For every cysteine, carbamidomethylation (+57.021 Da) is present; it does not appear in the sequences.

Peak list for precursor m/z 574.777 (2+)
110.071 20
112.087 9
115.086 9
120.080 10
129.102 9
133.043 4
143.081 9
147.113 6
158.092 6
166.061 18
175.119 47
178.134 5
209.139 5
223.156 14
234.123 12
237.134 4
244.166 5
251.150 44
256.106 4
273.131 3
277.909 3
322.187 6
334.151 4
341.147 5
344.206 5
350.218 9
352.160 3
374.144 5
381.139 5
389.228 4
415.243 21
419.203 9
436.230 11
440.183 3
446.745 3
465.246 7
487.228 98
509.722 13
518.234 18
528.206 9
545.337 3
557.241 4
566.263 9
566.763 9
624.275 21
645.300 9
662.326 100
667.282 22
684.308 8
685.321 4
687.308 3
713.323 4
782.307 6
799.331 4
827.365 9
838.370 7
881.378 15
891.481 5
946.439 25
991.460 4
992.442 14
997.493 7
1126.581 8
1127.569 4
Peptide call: LHVDPENFR, carrying a sodium ion in place of a proton (+21.982 Da) at an undetermined site
Probability: 90%
Precursor neutral mass: 1147.539 Da
Matched peaks:
175.119  y1
322.187  y2
436.230  y3
662.326  y5
799.331  y6
518.234  y8(2+)
251.150  b2
350.218  b3
487.228  b4
713.323  b6
827.365  b7
158.092  y1-NH3
419.203  y3-NH3
645.300  y5-NH3
782.307  y6-NH3
881.378  y7-NH3
509.722  y8-NH3(2+)
223.156  a2
566.263  parent-NH3(2+)
209.139  int(HV-CO)
237.134  int(HV)
341.147  int(PEN)
374.144  int(HVD[Cation:Na])
110.071  imm(H)
112.087  imm(R-NH3)
120.080  imm(F)
566.763  parent-NH3(2+) 13C

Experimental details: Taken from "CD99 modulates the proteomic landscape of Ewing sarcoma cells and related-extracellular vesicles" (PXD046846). The material is from Homo sapiens. The protease used was trypsin. Acquired on Q Exactive.